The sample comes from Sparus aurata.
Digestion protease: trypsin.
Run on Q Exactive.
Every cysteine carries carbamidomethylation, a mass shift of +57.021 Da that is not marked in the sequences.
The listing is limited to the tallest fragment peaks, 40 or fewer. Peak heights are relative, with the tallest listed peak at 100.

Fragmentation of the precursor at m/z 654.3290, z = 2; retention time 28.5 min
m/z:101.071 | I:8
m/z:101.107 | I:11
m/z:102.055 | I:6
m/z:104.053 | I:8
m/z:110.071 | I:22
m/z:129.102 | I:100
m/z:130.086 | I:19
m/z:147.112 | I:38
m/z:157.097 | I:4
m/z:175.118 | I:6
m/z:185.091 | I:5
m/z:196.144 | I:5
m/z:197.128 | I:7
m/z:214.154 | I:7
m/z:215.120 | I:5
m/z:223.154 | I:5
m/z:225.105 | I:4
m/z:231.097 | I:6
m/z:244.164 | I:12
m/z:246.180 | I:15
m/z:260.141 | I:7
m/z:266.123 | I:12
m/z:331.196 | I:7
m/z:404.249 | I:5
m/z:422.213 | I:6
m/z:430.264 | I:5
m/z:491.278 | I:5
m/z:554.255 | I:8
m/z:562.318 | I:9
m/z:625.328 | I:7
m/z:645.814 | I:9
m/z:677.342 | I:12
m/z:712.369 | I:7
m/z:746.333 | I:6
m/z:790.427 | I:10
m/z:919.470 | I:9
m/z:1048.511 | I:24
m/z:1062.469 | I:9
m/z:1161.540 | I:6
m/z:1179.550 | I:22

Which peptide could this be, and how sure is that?
1. KMEEIDASSAVK	very strong, 99%

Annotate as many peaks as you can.
129.102,y1-H2O
147.112,y1
1048.511,y10
1179.550,y11
130.086,y1-NH3
246.180,y2
677.342,y7
101.107,a1
790.427,y8
645.814,parent-NH3^2
919.470,y9
562.318,y6
1062.469,b10
104.053,immonium M
260.141,b2
102.055,immonium E
1161.540,b11
746.333,b6
491.278,y5
404.249,y4

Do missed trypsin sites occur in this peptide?
1 left uncut: after K1.